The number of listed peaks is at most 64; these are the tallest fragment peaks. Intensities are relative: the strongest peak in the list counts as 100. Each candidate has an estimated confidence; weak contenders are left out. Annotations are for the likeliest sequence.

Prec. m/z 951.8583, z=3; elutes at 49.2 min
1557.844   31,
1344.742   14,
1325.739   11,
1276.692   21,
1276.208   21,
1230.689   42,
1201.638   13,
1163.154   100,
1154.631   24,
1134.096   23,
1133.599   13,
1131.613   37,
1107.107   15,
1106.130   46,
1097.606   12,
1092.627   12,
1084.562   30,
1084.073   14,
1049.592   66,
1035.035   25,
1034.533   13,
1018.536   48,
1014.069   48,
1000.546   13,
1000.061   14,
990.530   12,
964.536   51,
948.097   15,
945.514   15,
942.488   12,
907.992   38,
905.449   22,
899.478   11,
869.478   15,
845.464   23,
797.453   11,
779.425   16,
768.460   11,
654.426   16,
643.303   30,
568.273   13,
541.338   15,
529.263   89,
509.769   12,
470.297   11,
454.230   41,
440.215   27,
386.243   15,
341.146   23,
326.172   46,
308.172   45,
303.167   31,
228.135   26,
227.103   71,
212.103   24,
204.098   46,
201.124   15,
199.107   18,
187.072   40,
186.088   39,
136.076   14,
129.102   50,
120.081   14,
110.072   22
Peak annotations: 204.098 (y2+ +QG), 303.167 (y3+ +V), 529.263 (y5+ +PE), 643.303 (y6+ +N), 308.172 (b3+ +GLH), 905.449 (b9+), 1018.536 (b10+ +I), 509.769 (b10++), 1131.613 (b11+ +L), 1230.689 (b12+ +V), 1344.742 (b13+ +N), 1557.844 (b15+ +NV), 779.425 (b15++), 907.992 (b17++ +KE), 964.536 (b18++ +L), 1014.069 (b19++ +V), 1049.592 (b20++ +A), 1106.130 (b21++ +L), 1163.154 (b22++ +N), 1276.208 (b24++ +PE), 1325.739 (b25++ +V), 186.088 (y2-H2O+), 187.072 (y2-NH3+), 899.478 (b17-NH3++), 1097.606 (b21-NH3++), 1154.631 (b22-NH3++), 199.107 (int. PE-CO), 212.103 (int. NP), 227.103 (int. PE), 228.135 (int. LN), 326.172 (int. PEV), 341.146 (int. NPE), 440.215 (int. NPEV), 454.230 (int. LNPE), 470.297 (int. VKEL), 110.072 (imm. H)
Call: GLHPSGLQDILVNNVKELVALNPEVQG (0.99)
Mods: none
Chemical formula: C126H209N35O40
Calculated monoisotopic mass: 2852.5396 Da
Species: Methanococcus maripaludis
Neutral mass: 2852.553 Da
Termini: one end was not made by the enzyme
Residues whose order the peaks leave open: G1-H3, P4-D9, N14-V15, K16-E17, P23-E24, Q26-G27

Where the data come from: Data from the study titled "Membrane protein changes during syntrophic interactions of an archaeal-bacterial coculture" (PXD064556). Species in the dataset: Nitratidesulfovibrio vulgaris str. Hildenborough and Methanococcus maripaludis S2. Experimental condition: treatment: monoculture; material: whole cells; medium: CCMA medium, anaerobic, 37 °C; time: stationary phase. The protease used was trypsin. The instrument in this experiment was Orbitrap Exploris 480; ions were fragmented by HCD.